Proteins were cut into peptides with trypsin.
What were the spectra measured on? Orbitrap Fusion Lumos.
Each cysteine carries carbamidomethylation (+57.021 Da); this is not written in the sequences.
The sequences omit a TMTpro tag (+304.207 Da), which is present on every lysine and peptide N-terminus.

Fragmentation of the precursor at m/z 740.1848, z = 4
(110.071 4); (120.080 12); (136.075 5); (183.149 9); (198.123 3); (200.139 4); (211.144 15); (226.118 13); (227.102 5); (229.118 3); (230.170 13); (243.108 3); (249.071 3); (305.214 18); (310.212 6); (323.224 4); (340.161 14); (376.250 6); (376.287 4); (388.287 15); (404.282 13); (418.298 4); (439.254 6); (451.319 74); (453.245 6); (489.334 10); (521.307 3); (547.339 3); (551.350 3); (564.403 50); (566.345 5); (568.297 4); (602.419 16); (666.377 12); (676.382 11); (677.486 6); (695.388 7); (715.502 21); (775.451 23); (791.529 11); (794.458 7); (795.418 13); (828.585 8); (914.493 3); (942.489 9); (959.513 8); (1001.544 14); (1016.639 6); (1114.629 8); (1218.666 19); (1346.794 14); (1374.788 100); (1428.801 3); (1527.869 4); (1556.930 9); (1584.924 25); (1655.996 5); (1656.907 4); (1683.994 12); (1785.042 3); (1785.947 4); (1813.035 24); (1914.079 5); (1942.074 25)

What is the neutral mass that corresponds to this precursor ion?
2956.710 Da. Working: subtract the proton mass 1.00728 from the m/z, then multiply by 4.

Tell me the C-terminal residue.
That is lysine (K).

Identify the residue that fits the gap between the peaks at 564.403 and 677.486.
The interval measures 113.083 and matches leucine or isoleucine (L/I), residue mass 113.084.

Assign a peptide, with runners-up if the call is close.
VFDEFKPLVEEPQNLIK
Probability: 0.99

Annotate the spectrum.
120.080 (imm F) | 183.149 (internal PL-CO) | 198.123 (internal PQ-CO) | 211.144 (internal PL) | 226.118 (internal PQ) | 227.102 (internal EP) | 229.118 (internal VE) | 243.108 (internal QN) | 305.214 (tag ion) | 310.212 (internal PLV) | 340.161 (internal PQN) | 376.287 (a1+) | 404.282 (b1+) | 439.254 (internal PLVE) | 451.319 (y1+) | 453.245 (internal PQNL) | 551.350 (b2+) | 564.403 (y2+) | 568.297 (internal PLVEE) | 666.377 (b3+) | 677.486 (y3+) | 791.529 (y4+) | 795.418 (b4+) | 914.493 (a5+) | 942.489 (b5+) | 1016.639 (y6+) | 1346.794 (a6+) | 1374.788 (b6+) | 1556.930 (a8+) | 1584.924 (b8+) | 1655.996 (a9+) | 1683.994 (b9+) | 1785.042 (a10+) | 1813.035 (b10+) | 1914.079 (a11+) | 1942.074 (b11+)